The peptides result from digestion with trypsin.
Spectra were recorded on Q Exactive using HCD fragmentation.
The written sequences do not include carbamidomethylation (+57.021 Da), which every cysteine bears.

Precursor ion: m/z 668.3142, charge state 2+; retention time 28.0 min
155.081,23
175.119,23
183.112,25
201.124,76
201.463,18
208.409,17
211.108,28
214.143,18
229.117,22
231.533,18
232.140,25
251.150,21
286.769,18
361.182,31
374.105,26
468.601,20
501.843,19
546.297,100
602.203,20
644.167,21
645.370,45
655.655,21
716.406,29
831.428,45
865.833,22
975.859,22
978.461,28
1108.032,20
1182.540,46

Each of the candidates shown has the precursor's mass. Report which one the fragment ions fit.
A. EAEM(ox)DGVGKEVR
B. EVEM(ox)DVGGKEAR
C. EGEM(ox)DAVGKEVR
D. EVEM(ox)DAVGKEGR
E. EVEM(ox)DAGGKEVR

Choice D, EVEM(ox)DAVGKEGR. The number of matched b and y ions is 1 for A, 5 for B, 1 for C, 9 for D and 6 for E.

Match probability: 0.99
Matched peaks:
- y1, 175.119
- a2, 201.124
- b2-H2O, 211.108
- b2, 229.117
- y2, 232.140
- y3, 361.182
- y5, 546.297
- b5-H2O, 602.203
- y6, 645.370
- y7, 716.406
- y8, 831.428
- y9, 978.461